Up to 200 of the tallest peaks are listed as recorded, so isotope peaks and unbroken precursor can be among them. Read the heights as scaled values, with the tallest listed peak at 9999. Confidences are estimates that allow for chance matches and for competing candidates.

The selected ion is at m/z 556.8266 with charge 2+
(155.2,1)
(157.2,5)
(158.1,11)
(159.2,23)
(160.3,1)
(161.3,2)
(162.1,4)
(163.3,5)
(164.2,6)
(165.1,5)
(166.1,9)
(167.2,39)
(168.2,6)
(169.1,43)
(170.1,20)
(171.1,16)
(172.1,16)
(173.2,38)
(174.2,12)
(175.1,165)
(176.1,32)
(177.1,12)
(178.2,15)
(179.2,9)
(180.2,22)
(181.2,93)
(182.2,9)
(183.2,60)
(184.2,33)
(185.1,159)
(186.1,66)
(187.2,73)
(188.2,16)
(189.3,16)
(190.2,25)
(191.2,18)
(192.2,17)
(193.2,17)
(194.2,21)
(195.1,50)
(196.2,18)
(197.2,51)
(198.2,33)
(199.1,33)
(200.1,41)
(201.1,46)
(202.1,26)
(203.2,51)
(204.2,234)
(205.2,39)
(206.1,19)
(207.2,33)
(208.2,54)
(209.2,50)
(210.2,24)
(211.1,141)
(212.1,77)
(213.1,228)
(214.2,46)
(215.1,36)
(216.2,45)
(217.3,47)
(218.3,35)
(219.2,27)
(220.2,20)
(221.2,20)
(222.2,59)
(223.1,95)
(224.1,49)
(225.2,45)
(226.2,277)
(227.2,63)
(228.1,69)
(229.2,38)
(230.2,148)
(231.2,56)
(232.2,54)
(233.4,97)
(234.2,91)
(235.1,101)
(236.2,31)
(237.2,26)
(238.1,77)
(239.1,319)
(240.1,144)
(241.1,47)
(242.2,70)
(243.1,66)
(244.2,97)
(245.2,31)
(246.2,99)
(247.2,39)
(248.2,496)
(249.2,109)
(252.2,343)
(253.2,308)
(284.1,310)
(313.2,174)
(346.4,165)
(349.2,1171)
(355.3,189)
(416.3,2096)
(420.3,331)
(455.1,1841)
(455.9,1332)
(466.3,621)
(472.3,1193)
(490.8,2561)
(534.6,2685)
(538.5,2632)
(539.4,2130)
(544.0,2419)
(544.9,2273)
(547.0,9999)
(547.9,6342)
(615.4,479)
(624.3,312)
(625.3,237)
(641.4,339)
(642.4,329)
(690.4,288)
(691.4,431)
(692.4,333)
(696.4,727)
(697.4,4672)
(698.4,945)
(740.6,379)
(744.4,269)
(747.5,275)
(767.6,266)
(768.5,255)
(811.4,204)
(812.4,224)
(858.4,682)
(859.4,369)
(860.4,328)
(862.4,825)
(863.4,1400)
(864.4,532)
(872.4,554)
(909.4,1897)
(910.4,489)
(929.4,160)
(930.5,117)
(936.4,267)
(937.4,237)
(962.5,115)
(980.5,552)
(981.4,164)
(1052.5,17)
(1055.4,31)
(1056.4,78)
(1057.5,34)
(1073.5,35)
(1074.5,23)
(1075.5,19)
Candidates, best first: {"K[+4.0251]APDPQPPPR[+6.0201]": "high, 99%"}
Modified residues: a SILAC label on K1 and a heavy SILAC label on R10
Theoretical neutral mass: 1111.6383 Da
Precursor error: +0.3 ppm
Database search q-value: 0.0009
Protein match: Protein PRRC2B (PRRC2B, Q5JSZ5)
Position in protein: 447-456
Taxon: Homo sapiens
Order taken from the database: P5-Q6, P7-R10
Peaks accounted for:
204.2,b2
284.1,b3-NH3
349.2,y6 2+
416.3,b4
472.3,y4
490.8,y9 2+
624.3,b6-NH3
641.4,b6
697.4,y6
698.4,y6 isotope
812.4,y7
909.4,y8
910.4,y8 isotope
980.5,y9
981.4,y9 isotope

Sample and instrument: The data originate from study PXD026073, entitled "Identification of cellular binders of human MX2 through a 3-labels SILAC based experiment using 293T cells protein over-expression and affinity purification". The sample was obtained from Homo sapiens. The sample: strain: 293T; material: cell lysate; extract: streptavidin affinity purification. The peptides come from proteins digested with trypsin. The peptides were measured on LTQ Orbitrap Velos. Fragment masses are of low resolution, good to about 0.5 m/z.